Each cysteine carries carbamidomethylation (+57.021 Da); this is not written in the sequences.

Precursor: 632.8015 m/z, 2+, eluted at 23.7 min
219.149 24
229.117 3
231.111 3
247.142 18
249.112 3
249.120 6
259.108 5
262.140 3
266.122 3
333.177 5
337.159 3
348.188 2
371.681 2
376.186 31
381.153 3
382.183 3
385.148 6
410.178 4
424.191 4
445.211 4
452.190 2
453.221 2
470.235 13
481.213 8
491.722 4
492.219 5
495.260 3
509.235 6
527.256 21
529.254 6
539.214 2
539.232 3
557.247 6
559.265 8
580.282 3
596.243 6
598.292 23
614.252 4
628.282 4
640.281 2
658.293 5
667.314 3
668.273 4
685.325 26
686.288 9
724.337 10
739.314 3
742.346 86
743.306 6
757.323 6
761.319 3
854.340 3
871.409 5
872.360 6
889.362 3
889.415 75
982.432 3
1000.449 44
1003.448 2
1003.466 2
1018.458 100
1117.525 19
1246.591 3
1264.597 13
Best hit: FVEFGSAGHADK, probability 0.99
Elemental formula: C57H81N15O18
Theoretical neutral mass: 1263.5884 Da
Error: +0.0 ppm
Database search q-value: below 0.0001
Species: Caulobacter vibrioides
Identified fragments: {"a2+": 219.149, "VE internal": 229.117, "b2+": 247.142, "y2+": 262.140, "y3+": 333.177, "AGHA internal": 337.159, "a3+": 348.188, "y8++": 371.681, "b3+": 376.186, "GHAD internal": 381.153, "y9++": 445.211, "y4+": 470.235, "y5+": 527.256, "y11++": 559.265, "b5+": 580.282, "y6+": 598.292, "b6+": 667.314, "y7+": 685.325, "y8-H2O+": 724.337, "y8+": 742.346, "y9-H2O+": 871.409, "y9+": 889.415, "y10-H2O+": 1000.449, "b10+": 1003.466, "y10+": 1018.458, "y11+": 1117.525, "parent+": 1264.597}

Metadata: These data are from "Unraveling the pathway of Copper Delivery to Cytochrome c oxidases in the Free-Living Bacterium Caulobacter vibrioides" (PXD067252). Organism(s): Caulobacter vibrioides NA1000. Experimental condition: strain: NA1000; material: whole cells. Digestion of the proteins employed trypsin. Spectra from timsTOF Pro.